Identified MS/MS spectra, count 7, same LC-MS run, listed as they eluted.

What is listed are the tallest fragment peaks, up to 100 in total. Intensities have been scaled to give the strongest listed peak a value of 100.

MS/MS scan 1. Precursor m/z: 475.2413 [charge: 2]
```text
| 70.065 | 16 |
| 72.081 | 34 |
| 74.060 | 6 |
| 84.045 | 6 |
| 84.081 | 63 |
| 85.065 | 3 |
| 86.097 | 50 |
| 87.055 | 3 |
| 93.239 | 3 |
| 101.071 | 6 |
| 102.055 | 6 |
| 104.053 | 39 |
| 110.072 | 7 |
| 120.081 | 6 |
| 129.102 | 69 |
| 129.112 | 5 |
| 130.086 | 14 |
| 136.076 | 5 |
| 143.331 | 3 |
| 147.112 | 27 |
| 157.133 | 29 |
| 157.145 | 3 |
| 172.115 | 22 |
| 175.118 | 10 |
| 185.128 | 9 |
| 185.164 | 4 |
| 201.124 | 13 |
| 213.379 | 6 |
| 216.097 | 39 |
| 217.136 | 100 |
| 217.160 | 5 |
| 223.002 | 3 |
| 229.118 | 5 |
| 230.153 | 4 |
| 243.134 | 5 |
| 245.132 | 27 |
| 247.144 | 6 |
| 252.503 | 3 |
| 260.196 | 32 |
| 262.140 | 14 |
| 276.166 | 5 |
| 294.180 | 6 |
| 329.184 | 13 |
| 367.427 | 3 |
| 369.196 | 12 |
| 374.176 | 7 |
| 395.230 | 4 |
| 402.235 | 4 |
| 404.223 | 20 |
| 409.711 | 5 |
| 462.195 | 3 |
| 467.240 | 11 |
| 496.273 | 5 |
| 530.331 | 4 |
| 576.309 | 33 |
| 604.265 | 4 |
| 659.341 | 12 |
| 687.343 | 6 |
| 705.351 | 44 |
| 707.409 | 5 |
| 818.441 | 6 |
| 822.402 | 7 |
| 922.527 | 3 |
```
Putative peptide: MLETAGATR, secure
Labelled peaks: 74.06 immonium T, 84.05 immonium E-H2O, 86.10 immonium L/I, 102.06 immonium E, 104.05 immonium M, 129.11 immonium R, 175.12 y1, 217.14 a2, 245.13 b2, 276.17 y2, 374.18 b3, 404.22 y4, 576.31 y6, 687.34 y7-H2O, 705.35 y7, 818.44 y8

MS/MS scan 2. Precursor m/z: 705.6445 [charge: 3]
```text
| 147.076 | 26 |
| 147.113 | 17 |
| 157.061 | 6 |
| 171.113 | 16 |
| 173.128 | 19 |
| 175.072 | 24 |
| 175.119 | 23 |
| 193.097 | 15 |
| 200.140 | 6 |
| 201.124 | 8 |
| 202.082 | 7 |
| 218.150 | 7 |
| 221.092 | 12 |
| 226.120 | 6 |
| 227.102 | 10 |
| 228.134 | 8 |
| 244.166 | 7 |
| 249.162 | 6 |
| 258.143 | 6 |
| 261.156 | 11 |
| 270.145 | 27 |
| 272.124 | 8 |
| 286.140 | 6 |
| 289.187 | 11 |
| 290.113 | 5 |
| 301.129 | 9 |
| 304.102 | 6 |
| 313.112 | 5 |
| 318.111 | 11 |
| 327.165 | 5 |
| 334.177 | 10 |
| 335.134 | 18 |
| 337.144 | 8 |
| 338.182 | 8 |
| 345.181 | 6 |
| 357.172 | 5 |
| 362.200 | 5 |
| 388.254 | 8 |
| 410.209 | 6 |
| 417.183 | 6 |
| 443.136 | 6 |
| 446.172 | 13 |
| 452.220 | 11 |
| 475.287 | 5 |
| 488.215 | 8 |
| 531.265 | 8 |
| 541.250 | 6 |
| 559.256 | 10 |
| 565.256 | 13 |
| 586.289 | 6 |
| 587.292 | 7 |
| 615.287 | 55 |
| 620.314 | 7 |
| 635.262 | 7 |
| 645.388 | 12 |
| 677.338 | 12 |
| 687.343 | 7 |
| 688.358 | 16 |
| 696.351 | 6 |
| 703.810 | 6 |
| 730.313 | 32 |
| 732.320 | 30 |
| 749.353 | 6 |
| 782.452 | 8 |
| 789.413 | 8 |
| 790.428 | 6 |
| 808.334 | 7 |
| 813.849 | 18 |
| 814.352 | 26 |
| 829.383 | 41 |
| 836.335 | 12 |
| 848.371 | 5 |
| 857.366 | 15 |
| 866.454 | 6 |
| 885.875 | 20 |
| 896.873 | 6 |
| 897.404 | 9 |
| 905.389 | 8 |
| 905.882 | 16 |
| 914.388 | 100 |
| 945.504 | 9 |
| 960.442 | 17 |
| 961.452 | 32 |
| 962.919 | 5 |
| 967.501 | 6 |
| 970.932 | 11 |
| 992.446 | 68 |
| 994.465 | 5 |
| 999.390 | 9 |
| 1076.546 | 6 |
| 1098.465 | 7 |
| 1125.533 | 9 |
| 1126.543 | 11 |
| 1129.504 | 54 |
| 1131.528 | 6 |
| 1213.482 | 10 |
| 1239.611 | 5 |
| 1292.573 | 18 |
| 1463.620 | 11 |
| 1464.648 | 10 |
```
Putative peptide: SSLGGSYGNYHYVDYNYR, secure
Labelled peaks: 147.08 a2, 157.06 b2-H2O, 171.11 internal LG, 173.13 internal SL-CO, 175.07 b2, 175.12 y1, 193.10 internal YG-CO, 201.12 internal SL, 202.08 internal GGS, 221.09 internal YG, 228.13 internal LGG, 258.14 internal SLG, 270.15 b3-H2O, 301.13 internal YH, 327.17 b4-H2O, 335.13 internal YGN, 338.18 y2, 452.22 y3, 488.22 y7-NH3(2+), 565.26 y8(2+), 615.29 y4, 635.26 b12-NH3(2+), 703.81 y10(2+), 730.31 y5, 732.32 y11(2+), 813.85 y12(2+), 814.35 y12(2+) isotope, 829.38 y6, 857.37 y13(2+), 885.88 y14(2+), 905.39 y15-H2O(2+), 905.88 y15-NH3(2+), 914.39 y15(2+), 970.93 y16(2+), 992.45 y7, 1129.50 y8, 1292.57 y9, 1463.62 y11

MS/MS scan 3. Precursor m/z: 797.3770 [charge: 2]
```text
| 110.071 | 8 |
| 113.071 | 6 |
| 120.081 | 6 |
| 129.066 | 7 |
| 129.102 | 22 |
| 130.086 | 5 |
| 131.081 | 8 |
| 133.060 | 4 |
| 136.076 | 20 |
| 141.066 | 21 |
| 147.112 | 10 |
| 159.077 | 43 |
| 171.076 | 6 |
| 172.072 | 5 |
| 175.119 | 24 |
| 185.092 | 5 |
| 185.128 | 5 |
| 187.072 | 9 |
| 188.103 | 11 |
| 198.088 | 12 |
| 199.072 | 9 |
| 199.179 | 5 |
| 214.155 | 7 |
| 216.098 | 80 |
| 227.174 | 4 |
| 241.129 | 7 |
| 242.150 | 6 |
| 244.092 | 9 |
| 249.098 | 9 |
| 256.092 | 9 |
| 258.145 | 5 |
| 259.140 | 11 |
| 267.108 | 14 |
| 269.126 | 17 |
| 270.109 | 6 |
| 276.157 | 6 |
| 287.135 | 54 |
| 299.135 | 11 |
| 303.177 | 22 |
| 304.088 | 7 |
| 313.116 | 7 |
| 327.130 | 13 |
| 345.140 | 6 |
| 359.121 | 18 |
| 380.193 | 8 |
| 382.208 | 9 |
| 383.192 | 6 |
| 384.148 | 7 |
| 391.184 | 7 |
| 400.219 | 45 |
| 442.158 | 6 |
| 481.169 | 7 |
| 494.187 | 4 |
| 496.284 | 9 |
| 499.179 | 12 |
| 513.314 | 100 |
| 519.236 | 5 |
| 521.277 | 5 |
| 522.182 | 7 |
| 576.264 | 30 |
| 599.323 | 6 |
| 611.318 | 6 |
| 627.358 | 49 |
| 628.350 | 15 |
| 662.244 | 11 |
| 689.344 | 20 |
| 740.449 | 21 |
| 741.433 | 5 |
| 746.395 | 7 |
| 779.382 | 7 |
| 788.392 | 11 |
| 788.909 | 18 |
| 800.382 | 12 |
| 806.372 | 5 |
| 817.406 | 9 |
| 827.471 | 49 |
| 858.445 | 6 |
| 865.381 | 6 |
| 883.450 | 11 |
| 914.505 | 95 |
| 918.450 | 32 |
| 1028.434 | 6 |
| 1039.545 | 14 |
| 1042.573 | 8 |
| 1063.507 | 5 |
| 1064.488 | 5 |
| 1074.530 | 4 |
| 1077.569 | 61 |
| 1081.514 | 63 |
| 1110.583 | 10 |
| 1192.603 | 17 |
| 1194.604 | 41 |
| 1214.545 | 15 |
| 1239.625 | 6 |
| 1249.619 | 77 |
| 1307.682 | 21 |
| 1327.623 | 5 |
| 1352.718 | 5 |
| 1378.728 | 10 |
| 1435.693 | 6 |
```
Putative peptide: GTDAGDYSSLNPIQR, secure
Labelled peaks: 129.07 internal AG, 131.08 a2, 136.08 immonium Y, 141.07 b2-H2O, 159.08 b2, 175.12 y1, 187.07 internal DA, 214.16 internal IQ-CO, 242.15 internal IQ, 244.09 internal DAG, 256.09 b3-H2O, 303.18 y2, 327.13 b4-H2O, 345.14 b4, 359.12 internal DAGD, 384.15 b5-H2O, 496.28 y4-NH3, 499.18 b6-H2O, 513.31 y4, 627.36 y5, 662.24 b7-H2O, 827.47 y7, 914.51 y8, 1077.57 y9, 1192.60 y10, 1249.62 y11, 1435.69 y13
Likely interfering peptide: NTALIYTQLGQDEK (2+, m/z 797.41): 147.11 y1, 216.10 b2, 276.16 y2, 287.14 b3, 391.18 y3, 400.22 b4, 576.26 y5, 689.34 y6, 817.41 y7, 918.45 y8, 1081.51 y9, 1194.60 y10, 1307.68 y11, 1378.73 y12

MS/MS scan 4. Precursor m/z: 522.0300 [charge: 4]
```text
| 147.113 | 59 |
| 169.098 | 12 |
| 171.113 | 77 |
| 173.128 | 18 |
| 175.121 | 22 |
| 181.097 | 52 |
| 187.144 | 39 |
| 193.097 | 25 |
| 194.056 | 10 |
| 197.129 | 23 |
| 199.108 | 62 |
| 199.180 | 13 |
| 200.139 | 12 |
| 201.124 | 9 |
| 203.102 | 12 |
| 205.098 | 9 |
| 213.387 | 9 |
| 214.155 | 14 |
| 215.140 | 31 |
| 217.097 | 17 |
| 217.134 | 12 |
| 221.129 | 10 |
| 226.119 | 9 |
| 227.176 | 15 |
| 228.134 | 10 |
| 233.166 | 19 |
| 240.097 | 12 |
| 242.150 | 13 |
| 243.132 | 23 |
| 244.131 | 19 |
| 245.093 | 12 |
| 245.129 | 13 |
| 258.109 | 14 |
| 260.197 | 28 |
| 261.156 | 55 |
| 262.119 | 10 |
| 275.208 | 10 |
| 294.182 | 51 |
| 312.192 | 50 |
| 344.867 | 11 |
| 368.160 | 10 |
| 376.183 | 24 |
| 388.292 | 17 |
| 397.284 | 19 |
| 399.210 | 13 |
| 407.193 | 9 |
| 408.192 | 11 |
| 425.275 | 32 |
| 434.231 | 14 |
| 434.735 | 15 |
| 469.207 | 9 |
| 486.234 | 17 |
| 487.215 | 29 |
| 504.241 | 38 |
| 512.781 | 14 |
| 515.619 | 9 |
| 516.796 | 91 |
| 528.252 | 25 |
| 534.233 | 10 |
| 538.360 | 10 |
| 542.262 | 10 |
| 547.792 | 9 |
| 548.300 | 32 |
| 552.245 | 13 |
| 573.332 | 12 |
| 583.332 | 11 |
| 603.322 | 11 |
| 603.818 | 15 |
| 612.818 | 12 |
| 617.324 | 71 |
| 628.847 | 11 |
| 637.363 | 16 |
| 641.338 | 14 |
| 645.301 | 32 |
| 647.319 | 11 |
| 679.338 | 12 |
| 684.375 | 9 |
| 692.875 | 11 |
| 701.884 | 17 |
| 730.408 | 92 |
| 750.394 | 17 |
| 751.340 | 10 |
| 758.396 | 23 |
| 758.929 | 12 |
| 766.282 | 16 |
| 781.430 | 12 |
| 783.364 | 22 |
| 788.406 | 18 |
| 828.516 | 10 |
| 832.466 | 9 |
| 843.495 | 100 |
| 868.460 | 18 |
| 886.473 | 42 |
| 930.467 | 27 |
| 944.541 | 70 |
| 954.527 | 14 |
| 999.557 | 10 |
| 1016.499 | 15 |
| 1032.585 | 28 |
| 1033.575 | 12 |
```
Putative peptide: TTFGYLEQIPFREDLKK, probable
Labelled peaks: 147.11 y1, 203.10 b2, 275.21 y2, 344.87 y8(3+), 388.29 y3, 407.19 b4, 516.80 y8(2+), 552.25 b5-H2O, 573.33 y9(2+), 628.85 y10-NH3(2+), 637.36 y10(2+), 692.88 y11-H2O(2+), 701.88 y11(2+), 1032.59 y8

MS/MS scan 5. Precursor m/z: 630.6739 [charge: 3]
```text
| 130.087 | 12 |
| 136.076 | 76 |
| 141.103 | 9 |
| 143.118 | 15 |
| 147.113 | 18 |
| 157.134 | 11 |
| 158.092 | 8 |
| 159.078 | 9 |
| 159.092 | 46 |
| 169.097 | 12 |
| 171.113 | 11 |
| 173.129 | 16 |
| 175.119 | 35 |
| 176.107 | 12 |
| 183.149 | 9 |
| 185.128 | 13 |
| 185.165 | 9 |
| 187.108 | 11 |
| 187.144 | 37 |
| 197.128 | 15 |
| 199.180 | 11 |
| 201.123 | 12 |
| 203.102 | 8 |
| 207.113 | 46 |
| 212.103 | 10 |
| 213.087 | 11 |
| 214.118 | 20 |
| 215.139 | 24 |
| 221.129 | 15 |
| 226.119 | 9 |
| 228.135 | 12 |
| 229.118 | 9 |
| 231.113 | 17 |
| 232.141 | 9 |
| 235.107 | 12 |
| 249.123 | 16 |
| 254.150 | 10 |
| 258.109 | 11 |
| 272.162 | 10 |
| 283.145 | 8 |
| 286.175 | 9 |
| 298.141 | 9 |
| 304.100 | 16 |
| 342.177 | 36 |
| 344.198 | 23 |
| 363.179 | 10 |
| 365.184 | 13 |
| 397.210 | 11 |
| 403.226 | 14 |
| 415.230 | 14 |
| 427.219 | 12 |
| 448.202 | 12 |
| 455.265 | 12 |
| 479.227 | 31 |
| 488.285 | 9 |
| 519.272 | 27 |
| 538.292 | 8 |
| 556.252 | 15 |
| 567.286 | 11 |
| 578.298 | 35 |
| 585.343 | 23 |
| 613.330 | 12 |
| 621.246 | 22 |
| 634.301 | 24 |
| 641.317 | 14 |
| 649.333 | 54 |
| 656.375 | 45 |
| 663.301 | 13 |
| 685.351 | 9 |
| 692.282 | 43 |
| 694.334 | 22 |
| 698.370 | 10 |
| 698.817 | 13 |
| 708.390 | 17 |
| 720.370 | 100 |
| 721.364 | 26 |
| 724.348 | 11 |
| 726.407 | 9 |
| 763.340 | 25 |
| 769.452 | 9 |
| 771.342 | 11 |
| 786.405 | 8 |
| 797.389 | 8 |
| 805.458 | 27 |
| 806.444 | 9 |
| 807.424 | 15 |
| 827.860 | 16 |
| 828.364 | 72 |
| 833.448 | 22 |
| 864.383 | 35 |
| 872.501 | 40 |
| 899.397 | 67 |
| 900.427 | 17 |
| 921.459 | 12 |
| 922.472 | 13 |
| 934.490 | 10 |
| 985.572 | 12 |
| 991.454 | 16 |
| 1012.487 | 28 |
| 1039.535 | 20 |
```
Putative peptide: VNQIGTLTETIAAVNM(+15.99)AK, secure
Labelled peaks: 130.09 y1-NH3, 147.11 y1, 201.12 y2-NH3, 214.12 b2, 254.15 internal IGT-H2O, 272.16 internal IGT, 286.18 internal TIA, 342.18 b3, 365.18 y3, 415.23 y4-CH4SO, 455.27 b4, 479.23 y4, 578.30 y5, 613.33 b6, 649.33 y6, 656.38 y7-CH4SO, 720.37 y7, 726.41 b7, 769.45 y8-CH4SO, 833.45 y8, 934.49 y9, 1039.54 b10-H2O

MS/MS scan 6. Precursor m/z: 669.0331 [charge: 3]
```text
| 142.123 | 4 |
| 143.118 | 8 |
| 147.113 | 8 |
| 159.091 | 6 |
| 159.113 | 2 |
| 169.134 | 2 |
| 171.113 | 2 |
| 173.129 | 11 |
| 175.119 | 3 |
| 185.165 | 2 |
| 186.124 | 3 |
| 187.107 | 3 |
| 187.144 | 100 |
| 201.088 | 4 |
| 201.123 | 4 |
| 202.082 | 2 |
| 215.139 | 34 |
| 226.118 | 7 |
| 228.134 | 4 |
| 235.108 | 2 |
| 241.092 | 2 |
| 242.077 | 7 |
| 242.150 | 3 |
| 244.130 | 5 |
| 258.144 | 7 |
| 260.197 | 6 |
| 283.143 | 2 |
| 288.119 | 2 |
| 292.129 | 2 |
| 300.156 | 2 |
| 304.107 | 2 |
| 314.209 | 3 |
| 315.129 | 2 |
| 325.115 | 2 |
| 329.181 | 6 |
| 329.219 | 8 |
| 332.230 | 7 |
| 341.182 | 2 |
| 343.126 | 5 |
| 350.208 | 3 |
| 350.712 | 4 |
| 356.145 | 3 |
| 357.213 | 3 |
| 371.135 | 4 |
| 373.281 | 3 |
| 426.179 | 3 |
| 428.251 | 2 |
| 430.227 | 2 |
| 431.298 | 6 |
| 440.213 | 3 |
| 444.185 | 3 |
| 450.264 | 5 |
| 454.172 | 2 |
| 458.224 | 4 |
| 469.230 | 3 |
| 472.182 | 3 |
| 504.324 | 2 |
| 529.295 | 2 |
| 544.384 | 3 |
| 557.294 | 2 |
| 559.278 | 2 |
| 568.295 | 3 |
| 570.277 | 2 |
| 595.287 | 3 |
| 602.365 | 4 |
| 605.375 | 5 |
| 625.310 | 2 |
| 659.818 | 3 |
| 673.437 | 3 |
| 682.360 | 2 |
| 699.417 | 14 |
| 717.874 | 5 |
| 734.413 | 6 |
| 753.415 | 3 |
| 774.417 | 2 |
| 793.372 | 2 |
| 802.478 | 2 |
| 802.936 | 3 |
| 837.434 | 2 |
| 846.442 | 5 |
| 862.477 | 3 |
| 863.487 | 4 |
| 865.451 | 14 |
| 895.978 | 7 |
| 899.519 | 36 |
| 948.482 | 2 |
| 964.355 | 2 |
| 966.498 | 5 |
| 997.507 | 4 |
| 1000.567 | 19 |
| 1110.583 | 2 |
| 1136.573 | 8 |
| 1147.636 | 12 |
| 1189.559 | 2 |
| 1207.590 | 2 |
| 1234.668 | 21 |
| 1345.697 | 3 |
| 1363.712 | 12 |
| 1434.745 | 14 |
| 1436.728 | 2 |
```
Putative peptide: TIVSGIAESFTPEEIVGKK, secure
Labelled peaks: 143.12 internal GI-CO, 147.11 y1, 159.11 internal VS-CO, 171.11 internal GI, 186.12 internal GK, 187.11 internal VS, 187.14 a2, 201.09 internal AE, 215.14 b2, 226.12 internal VSG-H2O, 235.11 internal SF, 242.15 internal GIA, 244.13 internal VSG, 258.14 internal SGI, 288.12 internal AES, 314.21 b3, 329.18 internal SGIA, 332.23 y3, 356.15 internal PEE, 357.21 internal IVSG, 431.30 y4, 450.26 y8(2+), 469.23 internal PEEI, 544.38 y5, 568.30 internal PEEIV, 682.36 y12(2+), 717.87 y13(2+), 753.42 b8-H2O, 774.42 y14(2+), 802.94 y15(2+), 837.43 y16-H2O(2+), 846.44 y16(2+), 895.98 y17(2+), 899.52 y8, 1000.57 y9, 1147.64 y10, 1234.67 y11, 1345.70 y12-H2O, 1363.71 y12, 1434.75 y13

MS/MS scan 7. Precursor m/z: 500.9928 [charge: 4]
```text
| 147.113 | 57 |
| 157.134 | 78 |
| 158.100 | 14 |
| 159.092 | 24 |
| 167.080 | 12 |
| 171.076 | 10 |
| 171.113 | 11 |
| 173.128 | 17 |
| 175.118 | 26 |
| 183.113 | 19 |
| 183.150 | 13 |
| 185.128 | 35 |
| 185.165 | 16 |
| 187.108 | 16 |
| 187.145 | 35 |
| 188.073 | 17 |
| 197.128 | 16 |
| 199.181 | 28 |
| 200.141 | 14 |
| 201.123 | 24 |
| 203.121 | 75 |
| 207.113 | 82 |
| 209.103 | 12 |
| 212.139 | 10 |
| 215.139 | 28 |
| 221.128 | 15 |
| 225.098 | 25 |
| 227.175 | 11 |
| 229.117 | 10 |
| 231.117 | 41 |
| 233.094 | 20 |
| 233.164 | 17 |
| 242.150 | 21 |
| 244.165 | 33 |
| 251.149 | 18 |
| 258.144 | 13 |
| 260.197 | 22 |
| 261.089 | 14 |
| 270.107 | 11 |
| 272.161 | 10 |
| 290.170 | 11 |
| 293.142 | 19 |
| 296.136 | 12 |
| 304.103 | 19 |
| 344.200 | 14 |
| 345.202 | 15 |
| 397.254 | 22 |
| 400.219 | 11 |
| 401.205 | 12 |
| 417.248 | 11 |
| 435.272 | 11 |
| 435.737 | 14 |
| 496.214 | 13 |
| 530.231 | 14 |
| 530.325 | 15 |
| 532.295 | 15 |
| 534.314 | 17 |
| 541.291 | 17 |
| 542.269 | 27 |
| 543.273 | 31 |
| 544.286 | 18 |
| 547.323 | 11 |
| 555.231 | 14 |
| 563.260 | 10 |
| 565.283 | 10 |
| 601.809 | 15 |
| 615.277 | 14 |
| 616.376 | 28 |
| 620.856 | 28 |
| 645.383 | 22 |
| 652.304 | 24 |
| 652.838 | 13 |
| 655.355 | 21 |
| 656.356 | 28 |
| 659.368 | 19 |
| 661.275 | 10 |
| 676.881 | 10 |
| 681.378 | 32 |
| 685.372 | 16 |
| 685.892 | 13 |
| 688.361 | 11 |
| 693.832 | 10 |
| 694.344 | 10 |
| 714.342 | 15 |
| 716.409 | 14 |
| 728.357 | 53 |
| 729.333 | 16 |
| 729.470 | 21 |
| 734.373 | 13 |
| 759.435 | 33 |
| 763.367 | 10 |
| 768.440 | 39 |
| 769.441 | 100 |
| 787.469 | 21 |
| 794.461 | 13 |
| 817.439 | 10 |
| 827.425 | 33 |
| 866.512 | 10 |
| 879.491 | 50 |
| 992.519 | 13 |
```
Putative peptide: SFSHAMQMGTEIFHHLK, probable
Labelled peaks: 147.11 y1, 207.11 a2, 260.20 y2, 397.25 y3, 530.23 b5, 532.30 y9-H2O(2+), 534.31 y4, 541.29 y9(2+), 661.28 b6, 681.38 y5, 763.37 y13-NH3(2+), 794.46 y6

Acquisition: The sample was obtained from Maribacter sp. MAR_2009_72. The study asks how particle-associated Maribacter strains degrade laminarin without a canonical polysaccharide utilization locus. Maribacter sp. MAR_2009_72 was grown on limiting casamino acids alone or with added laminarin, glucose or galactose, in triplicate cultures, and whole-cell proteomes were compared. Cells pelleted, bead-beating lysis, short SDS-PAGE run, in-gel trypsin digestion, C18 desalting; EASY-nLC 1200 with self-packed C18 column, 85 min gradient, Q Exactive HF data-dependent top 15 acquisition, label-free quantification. Experimental condition: strain: MAR_2009_72 (DSM 29384); material: cells; medium: HaHa_100V with 0.3 g/L casamino acids; treatment: galactose; dose: 2 g/L; time: harvest at OD600 0.25. The enzyme used for digestion was trypsin. Instrument used: Q Exactive HF. Fragmentation used: HCD.